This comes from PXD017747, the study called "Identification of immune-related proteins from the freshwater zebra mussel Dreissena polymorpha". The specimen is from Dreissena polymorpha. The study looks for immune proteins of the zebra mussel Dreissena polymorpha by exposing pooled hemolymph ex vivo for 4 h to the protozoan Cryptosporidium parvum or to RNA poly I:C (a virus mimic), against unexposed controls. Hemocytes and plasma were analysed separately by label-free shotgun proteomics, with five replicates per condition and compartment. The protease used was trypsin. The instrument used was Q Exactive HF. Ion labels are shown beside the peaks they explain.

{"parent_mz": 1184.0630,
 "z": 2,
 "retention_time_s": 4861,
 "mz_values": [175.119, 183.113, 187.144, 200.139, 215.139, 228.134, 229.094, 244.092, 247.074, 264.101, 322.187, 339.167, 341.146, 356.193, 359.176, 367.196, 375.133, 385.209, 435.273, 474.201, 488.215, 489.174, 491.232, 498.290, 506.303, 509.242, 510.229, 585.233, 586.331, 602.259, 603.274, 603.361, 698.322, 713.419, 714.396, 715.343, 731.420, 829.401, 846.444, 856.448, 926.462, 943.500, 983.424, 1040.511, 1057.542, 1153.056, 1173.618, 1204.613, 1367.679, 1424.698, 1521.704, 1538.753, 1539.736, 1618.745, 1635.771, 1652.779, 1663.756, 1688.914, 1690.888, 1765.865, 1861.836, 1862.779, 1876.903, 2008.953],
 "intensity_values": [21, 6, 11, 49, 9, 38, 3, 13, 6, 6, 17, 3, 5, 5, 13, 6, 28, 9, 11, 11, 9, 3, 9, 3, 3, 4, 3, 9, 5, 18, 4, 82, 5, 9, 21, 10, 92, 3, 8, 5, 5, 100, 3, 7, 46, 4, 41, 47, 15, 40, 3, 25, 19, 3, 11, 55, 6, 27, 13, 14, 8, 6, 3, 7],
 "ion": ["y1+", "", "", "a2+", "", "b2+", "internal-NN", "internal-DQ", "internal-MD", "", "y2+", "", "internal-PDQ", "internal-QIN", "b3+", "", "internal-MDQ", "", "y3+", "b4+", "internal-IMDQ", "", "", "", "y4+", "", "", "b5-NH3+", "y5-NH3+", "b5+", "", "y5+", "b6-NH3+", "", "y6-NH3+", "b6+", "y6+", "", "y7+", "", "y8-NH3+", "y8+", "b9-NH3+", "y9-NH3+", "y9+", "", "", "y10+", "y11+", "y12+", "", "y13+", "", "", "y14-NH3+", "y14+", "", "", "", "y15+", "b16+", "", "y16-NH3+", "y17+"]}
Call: NIMDQINNGYFNPDQPALFR
ID confidence: near certain
Modifications: none
Molecular formula: C105H155N29O32S
Calculated monoisotopic mass: 2366.1114 Da
Precursor error: +0.0 ppm
Share of listed intensity explained: 80%
Bonds covered: 18 of 19
Source protein: Alpha-1,4 glucan phosphorylase (DPMN_089197, A0A9D4KVI1)
Measured neutral mass: 2366.111 Da